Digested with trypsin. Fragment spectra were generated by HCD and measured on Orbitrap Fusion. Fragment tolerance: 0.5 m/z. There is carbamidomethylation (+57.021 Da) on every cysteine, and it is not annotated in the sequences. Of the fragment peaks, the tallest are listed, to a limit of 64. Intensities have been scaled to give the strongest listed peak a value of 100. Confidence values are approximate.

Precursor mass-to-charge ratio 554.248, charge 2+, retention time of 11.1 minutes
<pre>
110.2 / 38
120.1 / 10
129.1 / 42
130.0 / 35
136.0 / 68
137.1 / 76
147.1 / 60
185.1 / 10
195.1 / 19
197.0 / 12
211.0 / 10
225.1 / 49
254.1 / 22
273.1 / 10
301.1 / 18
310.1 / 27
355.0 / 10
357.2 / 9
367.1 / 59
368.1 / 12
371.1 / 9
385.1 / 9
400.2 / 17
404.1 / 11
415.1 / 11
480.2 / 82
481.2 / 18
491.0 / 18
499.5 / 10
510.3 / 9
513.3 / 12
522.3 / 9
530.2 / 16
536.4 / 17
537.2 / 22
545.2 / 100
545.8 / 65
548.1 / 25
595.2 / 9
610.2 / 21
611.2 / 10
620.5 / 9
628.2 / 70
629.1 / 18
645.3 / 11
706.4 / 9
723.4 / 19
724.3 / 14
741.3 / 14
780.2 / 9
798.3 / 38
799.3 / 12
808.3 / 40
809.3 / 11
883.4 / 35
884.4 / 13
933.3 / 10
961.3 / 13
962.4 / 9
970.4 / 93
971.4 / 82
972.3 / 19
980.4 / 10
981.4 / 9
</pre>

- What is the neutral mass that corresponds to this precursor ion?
  Result 1106.481 Da; calc: (m/z − 1.00728) × 2.

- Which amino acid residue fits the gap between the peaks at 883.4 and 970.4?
  Subtraction gives 87.0, which matches the residue mass of serine (S) (87.0).

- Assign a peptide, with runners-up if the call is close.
  HSCQDIGYK (confidence 0.99)

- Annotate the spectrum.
  y1 147.1, y2 310.1, y3 367.1, y4 480.2, y5 595.2, y6 723.4, y7 883.4, y8 970.4, b2 225.1, b3 385.1, b4 513.3, b5 628.2, b6 741.3, b7 798.3, b8 961.3, y1-18 129.1, b5-18 610.2, b7-18 780.2, a2 197.0, a3 357.2, a8 933.3, precursor-18^2 545.2, imm(Y) 136.0, y3 M+1 368.1, y4 M+1 481.2, b5 M+1 629.1, b7 M+1 799.3, y7 M+1 884.4, b8 M+1 962.4

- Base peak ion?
  For m/z 545.2, the assignment is precursor-18^2: the whole peptide after loss of water.

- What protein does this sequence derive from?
  Inosine-5'-monophosphate dehydrogenase 3 (IMD3, P50095), residues 474 to 482.

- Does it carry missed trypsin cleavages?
  None were missed.